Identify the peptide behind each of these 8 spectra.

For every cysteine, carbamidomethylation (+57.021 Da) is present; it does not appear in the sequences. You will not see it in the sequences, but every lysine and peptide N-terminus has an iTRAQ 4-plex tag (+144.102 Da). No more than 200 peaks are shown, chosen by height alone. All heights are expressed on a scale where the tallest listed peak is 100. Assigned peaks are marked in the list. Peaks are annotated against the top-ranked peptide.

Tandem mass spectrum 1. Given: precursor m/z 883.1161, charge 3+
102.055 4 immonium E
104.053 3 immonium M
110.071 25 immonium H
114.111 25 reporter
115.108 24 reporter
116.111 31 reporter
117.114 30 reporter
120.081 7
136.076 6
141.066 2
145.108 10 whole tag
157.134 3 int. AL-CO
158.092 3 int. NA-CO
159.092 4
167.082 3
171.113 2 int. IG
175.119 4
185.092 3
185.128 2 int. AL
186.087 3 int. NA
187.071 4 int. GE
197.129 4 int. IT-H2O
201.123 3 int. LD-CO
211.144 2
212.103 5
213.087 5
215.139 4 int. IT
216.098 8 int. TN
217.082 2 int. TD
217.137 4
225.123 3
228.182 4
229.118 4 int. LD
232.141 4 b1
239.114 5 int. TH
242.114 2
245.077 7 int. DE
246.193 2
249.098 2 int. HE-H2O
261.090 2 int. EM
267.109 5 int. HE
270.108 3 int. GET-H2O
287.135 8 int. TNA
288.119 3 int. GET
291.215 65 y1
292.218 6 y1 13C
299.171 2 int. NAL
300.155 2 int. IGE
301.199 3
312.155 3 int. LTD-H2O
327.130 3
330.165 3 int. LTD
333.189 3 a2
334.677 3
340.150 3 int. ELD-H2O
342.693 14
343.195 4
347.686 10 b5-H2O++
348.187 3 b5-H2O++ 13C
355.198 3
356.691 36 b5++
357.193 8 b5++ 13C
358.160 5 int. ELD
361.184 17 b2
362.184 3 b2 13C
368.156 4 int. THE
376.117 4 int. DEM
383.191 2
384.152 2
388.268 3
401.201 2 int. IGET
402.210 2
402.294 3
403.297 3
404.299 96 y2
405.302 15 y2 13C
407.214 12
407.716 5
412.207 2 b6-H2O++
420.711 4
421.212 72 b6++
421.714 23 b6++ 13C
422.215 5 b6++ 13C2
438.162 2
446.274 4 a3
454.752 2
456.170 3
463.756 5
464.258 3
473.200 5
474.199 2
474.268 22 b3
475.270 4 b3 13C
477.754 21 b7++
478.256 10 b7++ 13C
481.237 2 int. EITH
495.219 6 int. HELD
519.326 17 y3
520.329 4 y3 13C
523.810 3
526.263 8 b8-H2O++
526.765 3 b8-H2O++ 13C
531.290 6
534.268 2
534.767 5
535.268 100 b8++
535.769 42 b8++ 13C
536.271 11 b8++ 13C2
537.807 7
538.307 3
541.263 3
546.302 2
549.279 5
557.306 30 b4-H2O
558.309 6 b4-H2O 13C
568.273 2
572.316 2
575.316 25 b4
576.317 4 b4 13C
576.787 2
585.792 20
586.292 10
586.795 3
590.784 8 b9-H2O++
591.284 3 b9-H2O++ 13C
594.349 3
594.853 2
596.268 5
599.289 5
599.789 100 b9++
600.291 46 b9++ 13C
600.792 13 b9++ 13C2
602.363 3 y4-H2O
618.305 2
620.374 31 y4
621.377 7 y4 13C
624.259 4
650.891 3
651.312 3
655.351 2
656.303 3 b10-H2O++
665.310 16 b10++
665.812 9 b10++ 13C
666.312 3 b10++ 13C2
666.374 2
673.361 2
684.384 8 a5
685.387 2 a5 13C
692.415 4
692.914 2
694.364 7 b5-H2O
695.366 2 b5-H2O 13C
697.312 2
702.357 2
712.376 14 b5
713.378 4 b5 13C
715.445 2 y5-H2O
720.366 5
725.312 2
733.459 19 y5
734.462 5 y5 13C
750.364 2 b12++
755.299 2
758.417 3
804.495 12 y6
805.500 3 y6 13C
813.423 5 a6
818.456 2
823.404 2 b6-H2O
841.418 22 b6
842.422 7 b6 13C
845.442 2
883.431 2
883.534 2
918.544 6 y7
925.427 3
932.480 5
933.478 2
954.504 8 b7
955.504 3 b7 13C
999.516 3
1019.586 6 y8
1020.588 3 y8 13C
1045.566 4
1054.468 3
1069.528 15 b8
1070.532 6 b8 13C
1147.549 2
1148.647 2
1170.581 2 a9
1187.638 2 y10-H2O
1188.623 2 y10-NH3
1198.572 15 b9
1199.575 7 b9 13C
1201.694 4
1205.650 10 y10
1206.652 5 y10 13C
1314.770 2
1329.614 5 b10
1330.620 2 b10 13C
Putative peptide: SEITHELDEMIGETNALTDIK, probability 99%
PTMs: only the fixed ones
Matched intensity: 82%
Protein's organism: Mus musculus

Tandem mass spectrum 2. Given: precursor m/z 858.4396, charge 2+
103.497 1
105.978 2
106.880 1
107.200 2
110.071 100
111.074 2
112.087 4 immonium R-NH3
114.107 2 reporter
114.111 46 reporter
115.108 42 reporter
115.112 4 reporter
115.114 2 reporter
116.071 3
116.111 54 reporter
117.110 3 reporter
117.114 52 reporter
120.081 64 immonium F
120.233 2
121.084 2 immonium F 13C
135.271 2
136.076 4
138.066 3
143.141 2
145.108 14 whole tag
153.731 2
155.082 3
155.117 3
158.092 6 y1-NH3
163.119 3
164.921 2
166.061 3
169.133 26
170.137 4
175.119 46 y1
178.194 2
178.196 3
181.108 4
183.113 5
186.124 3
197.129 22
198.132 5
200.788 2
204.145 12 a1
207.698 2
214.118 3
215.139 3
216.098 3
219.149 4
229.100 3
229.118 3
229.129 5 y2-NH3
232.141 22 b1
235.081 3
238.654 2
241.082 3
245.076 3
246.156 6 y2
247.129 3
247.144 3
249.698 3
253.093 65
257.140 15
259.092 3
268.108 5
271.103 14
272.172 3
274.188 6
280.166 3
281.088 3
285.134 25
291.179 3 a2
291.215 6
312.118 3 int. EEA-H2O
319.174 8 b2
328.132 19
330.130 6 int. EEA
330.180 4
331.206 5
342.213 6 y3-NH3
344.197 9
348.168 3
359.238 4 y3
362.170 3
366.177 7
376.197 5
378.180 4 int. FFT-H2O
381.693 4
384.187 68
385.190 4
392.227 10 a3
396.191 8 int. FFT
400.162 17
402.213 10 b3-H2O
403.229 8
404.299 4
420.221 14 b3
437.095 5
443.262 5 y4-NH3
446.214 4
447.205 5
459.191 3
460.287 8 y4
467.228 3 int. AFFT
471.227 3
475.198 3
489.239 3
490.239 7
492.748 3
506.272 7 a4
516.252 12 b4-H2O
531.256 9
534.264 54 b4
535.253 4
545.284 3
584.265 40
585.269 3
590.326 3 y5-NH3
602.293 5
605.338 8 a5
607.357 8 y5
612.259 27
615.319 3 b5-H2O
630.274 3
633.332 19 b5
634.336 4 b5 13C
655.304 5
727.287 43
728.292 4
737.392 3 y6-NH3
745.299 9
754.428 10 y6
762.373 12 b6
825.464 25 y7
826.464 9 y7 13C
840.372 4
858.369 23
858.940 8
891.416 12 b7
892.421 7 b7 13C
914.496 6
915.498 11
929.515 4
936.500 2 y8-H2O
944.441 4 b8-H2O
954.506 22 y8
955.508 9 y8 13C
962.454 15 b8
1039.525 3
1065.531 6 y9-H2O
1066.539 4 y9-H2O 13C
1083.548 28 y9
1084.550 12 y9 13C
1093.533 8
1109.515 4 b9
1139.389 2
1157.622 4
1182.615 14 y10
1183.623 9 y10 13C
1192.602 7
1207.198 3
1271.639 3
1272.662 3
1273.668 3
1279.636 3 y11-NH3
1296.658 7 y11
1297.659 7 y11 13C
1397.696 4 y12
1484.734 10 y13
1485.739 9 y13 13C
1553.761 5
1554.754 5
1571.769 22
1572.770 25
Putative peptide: SSTNVEEAFFTLAR, probability 99%
PTMs: only the fixed ones
Matched intensity: 48%
Protein's organism: Mus musculus

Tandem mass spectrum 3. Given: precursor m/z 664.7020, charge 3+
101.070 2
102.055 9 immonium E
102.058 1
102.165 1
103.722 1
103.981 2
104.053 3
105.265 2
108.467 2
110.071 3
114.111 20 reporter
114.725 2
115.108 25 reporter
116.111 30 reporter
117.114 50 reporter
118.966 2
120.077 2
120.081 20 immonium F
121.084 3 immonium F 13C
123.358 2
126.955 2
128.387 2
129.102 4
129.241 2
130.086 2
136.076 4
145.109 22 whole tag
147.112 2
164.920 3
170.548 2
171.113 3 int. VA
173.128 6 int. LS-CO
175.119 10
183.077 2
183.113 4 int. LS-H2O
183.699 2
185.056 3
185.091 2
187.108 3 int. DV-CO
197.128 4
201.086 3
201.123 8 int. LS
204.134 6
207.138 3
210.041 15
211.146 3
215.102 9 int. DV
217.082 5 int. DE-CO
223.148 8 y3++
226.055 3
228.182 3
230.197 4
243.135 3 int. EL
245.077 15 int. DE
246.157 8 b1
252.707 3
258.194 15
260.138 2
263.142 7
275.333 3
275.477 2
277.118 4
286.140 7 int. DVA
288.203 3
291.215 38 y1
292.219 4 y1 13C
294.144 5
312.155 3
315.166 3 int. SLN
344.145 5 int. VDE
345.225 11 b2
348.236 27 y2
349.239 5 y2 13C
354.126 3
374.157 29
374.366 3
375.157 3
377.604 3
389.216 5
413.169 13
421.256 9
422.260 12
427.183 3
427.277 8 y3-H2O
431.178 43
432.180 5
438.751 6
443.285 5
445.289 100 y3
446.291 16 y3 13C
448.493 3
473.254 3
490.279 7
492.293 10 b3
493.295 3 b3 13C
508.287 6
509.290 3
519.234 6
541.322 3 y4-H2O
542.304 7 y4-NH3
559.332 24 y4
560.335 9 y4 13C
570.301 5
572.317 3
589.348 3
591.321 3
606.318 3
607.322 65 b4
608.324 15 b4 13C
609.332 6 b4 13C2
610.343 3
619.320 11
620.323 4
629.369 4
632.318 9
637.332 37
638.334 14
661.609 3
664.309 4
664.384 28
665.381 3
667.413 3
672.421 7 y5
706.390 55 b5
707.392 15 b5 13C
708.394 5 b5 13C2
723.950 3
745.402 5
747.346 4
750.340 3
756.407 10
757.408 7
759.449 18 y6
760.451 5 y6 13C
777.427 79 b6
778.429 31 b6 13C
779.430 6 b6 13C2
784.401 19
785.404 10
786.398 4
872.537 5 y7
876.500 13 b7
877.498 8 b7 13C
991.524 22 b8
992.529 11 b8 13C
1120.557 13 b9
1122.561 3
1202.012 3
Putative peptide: TVFDVAVDELSLNPGK, probability 99%
PTMs: only the fixed ones
Matched intensity: 63%
Protein's organism: Mus musculus

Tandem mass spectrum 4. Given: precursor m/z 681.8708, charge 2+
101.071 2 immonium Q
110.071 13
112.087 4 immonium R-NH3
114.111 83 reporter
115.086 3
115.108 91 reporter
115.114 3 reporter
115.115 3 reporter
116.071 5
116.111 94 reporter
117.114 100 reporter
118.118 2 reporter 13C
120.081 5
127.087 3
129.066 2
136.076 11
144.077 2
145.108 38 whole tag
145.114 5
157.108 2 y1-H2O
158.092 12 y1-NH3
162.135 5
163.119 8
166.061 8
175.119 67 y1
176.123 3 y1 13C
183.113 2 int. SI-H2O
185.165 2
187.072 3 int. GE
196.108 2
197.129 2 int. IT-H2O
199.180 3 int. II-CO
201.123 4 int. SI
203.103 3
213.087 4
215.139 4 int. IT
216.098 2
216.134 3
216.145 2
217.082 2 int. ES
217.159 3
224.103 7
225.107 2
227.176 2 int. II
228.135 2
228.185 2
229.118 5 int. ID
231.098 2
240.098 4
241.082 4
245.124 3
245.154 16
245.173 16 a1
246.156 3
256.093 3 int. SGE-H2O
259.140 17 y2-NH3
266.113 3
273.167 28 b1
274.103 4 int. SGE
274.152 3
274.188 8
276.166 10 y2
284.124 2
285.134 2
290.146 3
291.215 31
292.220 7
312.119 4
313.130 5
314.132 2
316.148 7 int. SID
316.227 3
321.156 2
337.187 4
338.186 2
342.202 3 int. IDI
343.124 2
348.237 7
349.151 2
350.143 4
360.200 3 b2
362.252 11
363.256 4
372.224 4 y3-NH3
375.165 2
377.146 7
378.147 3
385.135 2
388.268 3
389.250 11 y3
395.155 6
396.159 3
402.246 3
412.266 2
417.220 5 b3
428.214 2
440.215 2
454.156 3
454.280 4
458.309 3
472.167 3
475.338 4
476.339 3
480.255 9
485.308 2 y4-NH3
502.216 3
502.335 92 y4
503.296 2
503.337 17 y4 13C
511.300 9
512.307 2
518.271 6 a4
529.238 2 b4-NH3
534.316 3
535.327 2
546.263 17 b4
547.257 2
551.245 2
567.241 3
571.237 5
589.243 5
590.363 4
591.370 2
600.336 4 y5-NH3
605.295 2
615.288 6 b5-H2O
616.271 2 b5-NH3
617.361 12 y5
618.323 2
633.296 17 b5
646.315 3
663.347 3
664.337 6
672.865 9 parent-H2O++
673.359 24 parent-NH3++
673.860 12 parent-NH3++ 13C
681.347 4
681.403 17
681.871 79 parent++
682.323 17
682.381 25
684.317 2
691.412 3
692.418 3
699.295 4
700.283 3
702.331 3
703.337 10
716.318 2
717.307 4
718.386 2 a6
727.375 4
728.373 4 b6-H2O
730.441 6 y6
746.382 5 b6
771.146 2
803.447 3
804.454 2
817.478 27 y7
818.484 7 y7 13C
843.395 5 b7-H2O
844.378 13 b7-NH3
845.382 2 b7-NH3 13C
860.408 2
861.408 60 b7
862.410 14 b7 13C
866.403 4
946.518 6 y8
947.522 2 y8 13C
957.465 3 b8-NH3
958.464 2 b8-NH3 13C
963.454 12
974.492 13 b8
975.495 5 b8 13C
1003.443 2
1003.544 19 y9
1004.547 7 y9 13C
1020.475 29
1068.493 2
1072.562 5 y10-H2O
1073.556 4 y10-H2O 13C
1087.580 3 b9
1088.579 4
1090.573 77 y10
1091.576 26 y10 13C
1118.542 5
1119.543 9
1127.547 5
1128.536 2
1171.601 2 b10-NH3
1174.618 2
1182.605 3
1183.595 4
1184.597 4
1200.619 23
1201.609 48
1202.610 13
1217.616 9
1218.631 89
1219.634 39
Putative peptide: QSGESIDIITR, probability 99%
PTMs: only the fixed ones
Matched intensity: 62%
Protein's organism: Mus musculus

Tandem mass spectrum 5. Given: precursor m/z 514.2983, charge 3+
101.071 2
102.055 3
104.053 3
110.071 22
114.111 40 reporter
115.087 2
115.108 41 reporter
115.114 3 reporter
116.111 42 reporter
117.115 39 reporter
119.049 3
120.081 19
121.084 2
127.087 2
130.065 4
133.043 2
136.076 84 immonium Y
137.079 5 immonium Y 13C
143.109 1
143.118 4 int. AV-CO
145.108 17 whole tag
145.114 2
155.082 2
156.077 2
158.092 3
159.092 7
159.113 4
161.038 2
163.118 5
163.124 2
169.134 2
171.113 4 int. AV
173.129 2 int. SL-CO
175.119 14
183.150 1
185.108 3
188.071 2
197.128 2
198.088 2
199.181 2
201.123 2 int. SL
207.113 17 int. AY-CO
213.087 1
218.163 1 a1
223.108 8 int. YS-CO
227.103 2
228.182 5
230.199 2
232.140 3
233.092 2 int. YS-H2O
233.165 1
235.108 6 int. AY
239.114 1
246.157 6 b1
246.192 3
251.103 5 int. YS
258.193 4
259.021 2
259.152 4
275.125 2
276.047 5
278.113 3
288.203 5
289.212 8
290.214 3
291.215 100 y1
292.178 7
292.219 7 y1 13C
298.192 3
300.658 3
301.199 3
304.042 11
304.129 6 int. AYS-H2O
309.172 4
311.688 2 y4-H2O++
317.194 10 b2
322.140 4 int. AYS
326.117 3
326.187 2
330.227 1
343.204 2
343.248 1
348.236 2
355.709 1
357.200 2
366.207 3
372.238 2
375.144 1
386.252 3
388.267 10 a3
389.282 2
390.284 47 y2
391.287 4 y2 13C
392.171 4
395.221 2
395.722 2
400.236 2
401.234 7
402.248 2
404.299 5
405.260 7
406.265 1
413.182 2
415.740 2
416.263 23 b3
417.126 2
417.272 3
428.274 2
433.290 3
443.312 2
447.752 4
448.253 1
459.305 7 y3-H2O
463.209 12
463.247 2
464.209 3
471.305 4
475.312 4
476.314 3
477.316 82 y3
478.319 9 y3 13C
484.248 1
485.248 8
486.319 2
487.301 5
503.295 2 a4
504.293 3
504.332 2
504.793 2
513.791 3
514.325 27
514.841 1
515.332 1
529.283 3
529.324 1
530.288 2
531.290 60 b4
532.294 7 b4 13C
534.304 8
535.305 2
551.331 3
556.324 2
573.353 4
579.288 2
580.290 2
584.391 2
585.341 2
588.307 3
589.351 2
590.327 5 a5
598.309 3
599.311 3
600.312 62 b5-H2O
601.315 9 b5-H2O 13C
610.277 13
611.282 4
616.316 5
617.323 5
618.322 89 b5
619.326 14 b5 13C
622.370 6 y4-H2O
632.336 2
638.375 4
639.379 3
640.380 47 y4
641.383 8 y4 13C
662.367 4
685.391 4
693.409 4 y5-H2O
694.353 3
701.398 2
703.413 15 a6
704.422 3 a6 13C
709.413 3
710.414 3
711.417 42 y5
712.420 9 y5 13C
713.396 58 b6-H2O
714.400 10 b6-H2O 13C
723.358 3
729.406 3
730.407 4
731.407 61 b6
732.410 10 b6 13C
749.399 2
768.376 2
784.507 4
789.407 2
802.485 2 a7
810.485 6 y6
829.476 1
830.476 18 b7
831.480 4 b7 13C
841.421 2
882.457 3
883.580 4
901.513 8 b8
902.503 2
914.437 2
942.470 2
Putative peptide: TAVDSLVAYSVK, probability 99%
PTMs: only the fixed ones
Matched intensity: 71%
Protein's organism: Mus musculus

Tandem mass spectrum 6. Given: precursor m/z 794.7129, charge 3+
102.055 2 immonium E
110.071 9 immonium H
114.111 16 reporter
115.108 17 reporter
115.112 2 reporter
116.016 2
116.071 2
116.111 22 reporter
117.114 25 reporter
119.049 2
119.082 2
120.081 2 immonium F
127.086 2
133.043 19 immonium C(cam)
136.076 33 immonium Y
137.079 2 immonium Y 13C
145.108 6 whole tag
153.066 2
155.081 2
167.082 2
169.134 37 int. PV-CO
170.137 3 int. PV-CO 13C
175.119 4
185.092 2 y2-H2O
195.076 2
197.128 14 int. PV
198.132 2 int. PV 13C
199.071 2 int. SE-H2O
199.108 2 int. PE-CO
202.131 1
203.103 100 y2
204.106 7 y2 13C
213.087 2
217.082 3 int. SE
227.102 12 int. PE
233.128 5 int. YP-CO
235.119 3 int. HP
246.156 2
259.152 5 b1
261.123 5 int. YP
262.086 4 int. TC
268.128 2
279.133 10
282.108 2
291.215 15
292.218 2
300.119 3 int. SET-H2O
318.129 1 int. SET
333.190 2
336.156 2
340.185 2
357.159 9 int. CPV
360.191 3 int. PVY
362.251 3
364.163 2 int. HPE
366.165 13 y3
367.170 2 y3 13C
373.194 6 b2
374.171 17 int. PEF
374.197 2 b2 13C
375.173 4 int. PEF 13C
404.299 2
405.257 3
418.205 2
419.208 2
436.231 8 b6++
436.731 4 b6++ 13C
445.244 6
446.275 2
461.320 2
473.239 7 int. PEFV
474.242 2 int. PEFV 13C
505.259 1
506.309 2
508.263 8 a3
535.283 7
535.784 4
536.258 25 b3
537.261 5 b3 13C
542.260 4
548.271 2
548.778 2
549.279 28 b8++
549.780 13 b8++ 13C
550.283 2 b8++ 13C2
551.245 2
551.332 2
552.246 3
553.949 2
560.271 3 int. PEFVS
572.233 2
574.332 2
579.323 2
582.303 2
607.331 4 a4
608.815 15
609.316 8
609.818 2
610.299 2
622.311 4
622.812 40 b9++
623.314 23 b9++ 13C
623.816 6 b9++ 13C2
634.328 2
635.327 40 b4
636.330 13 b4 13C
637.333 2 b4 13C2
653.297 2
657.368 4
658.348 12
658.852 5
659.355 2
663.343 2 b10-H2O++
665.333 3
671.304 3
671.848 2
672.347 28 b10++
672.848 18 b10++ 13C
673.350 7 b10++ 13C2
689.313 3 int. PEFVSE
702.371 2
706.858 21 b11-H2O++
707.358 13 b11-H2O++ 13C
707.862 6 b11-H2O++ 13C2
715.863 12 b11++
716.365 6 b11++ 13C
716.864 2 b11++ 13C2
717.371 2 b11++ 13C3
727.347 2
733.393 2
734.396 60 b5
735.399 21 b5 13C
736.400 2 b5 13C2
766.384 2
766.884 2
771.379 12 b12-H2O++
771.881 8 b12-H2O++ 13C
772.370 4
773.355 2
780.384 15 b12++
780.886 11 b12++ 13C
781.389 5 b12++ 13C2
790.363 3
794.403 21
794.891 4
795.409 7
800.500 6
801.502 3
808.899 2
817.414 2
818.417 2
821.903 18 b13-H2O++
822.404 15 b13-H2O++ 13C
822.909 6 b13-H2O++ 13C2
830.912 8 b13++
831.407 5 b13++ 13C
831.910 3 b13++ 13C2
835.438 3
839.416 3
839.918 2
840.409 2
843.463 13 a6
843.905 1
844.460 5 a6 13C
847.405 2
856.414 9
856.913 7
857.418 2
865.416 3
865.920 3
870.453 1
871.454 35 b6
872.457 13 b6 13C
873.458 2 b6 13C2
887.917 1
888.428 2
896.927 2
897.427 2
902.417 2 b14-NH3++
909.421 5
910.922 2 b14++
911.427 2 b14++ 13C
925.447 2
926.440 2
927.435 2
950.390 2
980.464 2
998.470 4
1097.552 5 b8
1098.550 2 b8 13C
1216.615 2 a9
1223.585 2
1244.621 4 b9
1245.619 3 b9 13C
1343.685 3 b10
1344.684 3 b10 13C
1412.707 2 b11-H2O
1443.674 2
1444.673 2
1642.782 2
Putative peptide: NNYVVHPEFVSETCPVYPS, probability 99%
PTMs: only the fixed ones
Matched intensity: 77%
Protein's organism: Mus musculus

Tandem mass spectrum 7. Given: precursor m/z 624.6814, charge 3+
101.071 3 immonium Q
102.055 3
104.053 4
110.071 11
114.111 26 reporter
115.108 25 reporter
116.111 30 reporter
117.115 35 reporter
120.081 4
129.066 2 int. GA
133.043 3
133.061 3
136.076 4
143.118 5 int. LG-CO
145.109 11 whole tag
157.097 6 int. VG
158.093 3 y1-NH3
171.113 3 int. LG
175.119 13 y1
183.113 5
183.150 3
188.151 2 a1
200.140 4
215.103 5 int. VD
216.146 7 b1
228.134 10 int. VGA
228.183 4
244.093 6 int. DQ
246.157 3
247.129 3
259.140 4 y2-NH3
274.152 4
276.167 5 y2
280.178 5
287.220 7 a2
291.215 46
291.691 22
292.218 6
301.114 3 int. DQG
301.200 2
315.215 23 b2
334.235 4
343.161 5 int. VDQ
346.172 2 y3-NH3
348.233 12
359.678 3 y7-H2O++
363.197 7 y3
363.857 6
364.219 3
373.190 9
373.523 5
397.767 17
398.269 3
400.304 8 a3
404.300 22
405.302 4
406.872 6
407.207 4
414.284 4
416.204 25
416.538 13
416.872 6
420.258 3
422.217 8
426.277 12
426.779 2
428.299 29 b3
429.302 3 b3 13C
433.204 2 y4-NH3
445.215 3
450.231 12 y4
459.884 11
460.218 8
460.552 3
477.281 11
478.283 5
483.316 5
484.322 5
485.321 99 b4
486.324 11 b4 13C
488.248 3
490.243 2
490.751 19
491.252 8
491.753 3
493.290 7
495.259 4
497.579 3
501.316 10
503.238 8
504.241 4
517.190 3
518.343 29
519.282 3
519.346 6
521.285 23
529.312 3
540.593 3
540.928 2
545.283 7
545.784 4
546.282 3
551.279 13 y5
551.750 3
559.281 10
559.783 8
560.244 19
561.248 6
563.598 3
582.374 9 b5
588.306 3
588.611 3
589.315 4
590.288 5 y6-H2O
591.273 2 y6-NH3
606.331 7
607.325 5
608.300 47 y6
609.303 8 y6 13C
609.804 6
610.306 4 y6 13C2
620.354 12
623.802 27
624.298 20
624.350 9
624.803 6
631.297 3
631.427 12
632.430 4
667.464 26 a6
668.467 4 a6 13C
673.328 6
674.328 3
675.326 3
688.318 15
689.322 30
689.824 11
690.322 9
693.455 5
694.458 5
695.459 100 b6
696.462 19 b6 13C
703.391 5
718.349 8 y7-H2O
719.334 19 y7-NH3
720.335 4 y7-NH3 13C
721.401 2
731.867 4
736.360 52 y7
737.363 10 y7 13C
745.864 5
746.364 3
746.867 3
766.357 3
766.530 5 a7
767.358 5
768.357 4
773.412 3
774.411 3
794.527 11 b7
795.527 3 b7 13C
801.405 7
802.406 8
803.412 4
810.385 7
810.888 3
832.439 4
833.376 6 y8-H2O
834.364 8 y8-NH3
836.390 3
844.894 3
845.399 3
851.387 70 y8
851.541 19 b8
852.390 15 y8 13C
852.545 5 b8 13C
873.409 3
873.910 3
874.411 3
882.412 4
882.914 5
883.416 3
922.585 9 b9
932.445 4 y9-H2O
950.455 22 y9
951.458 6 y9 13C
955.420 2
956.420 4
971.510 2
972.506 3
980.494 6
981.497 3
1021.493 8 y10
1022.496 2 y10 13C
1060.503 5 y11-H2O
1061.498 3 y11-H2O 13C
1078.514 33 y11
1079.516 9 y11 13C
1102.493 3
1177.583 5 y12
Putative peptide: AVLGPLVGAVDQGTSSTR, probability 99%
PTMs: only the fixed ones
Matched intensity: 53%

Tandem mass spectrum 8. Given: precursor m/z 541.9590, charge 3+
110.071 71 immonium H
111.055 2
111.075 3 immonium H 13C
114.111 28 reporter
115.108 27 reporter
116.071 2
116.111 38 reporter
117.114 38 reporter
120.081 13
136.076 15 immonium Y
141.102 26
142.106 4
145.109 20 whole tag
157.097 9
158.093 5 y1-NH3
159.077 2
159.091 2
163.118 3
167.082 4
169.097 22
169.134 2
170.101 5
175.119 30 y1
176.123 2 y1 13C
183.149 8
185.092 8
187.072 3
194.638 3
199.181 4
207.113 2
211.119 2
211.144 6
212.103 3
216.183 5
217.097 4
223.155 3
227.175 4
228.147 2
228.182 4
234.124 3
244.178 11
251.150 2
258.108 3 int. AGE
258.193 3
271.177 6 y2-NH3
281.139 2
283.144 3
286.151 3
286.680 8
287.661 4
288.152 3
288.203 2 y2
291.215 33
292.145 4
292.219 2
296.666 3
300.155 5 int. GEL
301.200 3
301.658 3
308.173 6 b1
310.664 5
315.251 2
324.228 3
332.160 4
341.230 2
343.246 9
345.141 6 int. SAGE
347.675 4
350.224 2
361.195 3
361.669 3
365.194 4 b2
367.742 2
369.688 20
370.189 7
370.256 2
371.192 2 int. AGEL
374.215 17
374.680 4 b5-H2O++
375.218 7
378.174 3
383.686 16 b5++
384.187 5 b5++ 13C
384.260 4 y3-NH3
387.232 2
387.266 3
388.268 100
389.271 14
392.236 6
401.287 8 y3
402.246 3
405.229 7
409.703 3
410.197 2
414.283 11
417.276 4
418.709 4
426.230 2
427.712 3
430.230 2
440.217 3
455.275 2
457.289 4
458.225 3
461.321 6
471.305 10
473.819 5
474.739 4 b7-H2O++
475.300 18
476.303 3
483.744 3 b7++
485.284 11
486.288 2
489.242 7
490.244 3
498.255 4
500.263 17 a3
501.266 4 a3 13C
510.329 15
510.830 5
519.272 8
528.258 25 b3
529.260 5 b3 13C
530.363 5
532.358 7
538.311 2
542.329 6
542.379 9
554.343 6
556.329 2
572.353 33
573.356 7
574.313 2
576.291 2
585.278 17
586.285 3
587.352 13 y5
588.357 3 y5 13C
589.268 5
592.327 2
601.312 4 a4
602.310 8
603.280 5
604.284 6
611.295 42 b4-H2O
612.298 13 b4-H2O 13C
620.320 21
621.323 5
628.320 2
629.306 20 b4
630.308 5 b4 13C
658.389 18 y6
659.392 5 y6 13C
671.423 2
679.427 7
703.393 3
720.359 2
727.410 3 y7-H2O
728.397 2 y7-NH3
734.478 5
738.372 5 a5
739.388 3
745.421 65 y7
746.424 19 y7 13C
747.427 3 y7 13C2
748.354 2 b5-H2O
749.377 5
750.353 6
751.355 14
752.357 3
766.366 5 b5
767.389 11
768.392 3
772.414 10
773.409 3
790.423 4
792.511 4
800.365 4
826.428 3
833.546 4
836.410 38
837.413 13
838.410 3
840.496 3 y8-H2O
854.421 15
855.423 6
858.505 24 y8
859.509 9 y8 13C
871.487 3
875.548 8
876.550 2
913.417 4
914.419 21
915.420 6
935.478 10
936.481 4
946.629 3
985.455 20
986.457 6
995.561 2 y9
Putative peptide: YGYTHLSAGELLR, probability 99%
PTMs: only the fixed ones
Matched intensity: 40%
Protein's organism: Mus musculus

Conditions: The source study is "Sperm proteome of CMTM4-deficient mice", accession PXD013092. The sample was obtained from Mus musculus. The digesting enzyme was trypsin. MS used: Q Exactive.